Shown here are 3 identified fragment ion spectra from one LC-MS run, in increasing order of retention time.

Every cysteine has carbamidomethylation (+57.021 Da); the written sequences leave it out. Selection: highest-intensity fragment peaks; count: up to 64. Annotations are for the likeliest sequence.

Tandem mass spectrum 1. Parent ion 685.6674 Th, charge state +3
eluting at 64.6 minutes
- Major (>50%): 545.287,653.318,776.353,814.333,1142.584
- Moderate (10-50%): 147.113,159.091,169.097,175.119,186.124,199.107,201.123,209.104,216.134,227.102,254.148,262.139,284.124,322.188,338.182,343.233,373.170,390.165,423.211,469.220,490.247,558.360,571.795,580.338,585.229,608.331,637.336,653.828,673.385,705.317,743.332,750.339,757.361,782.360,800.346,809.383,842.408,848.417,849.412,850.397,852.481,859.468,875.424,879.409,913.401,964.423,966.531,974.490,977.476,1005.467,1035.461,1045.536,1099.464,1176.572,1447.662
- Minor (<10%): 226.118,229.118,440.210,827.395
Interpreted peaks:
y1 +K	147.11
y2 +D	262.14
y4 +VE	490.25
y5 +Y	653.32
y6 +E	782.36
y7 +P	879.41
y7²⁺	440.21
y12	1447.66
y14²⁺ +VH	842.41
b2 +GK	186.12
b5 +WVH	608.33
b10	1176.57
y3-H2O	373.17
b2-NH3	169.10
a5	580.34
internal PEY	390.17
internal WVH	423.21
imm. W	159.09
Proposed peptide: GKWVHPEIDNPEYVEDK, highly likely
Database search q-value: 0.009
Order not fixed by the main ion series: G1-K2, V4-H5, P6-N10, V14-E15
Probably co-isolated: AHLM(+15.99)SEEVPADWDSKPVK/3 at m/z 685.67, with b2 209.10, b3 322.19, y3 343.23, b4 469.22, y5 558.36, y6 673.39, y7 859.47, y8 974.49, y9 1045.54, y10 1142.58

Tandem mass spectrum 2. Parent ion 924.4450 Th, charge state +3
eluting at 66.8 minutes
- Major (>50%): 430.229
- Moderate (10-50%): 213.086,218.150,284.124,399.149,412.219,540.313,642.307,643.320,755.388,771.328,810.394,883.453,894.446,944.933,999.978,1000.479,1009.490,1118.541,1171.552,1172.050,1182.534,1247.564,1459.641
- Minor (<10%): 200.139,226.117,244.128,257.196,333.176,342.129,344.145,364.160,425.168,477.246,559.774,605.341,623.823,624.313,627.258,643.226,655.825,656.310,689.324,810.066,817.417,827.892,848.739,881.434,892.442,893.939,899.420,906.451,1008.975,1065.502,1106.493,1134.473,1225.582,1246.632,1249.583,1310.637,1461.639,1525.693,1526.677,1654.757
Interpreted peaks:
y2 +AK	218.15
y3 +D	333.18
y4 +P	430.23
y6 +PD	642.31
y7 +I	755.39
y8 +H	892.44
y10 +PE	1118.54
y10²⁺	559.77
y11 +K	1246.63
y11²⁺	623.82
y16²⁺	944.93
y21³⁺	810.07
b3 +IDD	344.15
b6 +PAD	627.26
b8 +KK	883.45
b13	1525.69
b17²⁺	1008.98
b18²⁺ +I	1065.50
b20²⁺ +PD	1171.55
y2-H2O	200.14
y4-H2O	412.22
y17-NH3²⁺	1000.48
internal DP	213.09
internal DK	244.13
internal KK	257.20
internal DPA	284.12
internal PED	342.13
internal PEH	364.16
internal DDPA	399.15
internal PDPD	425.17
internal PEHI	477.25
internal PADKK	540.31
internal PEHIPD	689.32
internal PEDWDK	771.33
y21³⁺ iso1	810.39
b20²⁺ iso1	1172.05
Proposed peptide: IDDPADKKPEDWDKPEHIPDPDAK, highly likely
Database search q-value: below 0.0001
Order not fixed by the main ion series: I1-D3, P4-D6, P9-D13, P15-E16, P19-D20, A23-K24

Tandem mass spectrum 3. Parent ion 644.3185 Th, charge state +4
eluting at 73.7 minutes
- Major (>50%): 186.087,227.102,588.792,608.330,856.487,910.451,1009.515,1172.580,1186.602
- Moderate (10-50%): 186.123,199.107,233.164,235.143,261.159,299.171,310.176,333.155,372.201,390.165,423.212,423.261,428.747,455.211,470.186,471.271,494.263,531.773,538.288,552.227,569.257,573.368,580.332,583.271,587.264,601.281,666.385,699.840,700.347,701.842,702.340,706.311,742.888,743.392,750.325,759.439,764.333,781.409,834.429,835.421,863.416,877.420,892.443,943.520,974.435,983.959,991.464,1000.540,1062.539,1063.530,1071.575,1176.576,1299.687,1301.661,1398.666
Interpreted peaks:
y2 +YK	310.18
y3 +L	423.26
y4 +D	538.29
y5 +K	666.39
y6 +D	781.41
y7 +E	910.45
y8 +V	1009.52
y9 +Y	1172.58
y11 +PE	1398.67
y11²⁺	699.84
y16²⁺	983.96
b2 +GK	186.12
b3 +W	372.20
b4 +V	471.27
b5 +H	608.33
b7 +PE	834.43
b9 +ID	1062.54
b9²⁺	531.77
b10 +N	1176.58
b10²⁺	588.79
b12²⁺ +PE	701.84
y7-H2O	892.44
a5	580.33
internal PEY	390.17
internal WVH	423.21
internal PEID	455.21
internal PEIDN	569.26
y11²⁺ iso1	700.35
b12²⁺ iso1	702.34
Proposed peptide: GKWVHPEIDNPEYVEDKDLYK, almost certain
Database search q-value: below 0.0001
Order not fixed by the main ion series: G1-K2, P6-E7, I8-D9, P11-E12, Y20-K21

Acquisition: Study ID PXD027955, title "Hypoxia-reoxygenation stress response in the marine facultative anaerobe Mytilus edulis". Sample: Mytilus edulis. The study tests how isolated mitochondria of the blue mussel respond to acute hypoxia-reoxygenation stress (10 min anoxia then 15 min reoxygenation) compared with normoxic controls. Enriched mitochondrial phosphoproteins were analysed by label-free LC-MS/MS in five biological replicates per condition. Experimental condition: material: digestive gland mitochondria; extract: phosphoprotein enrichment; treatment: hypoxia-reoxygenation (10 min anoxia, 15 min reoxygenation). Digestion enzyme: trypsin. Mass spectrometer: Q Exactive.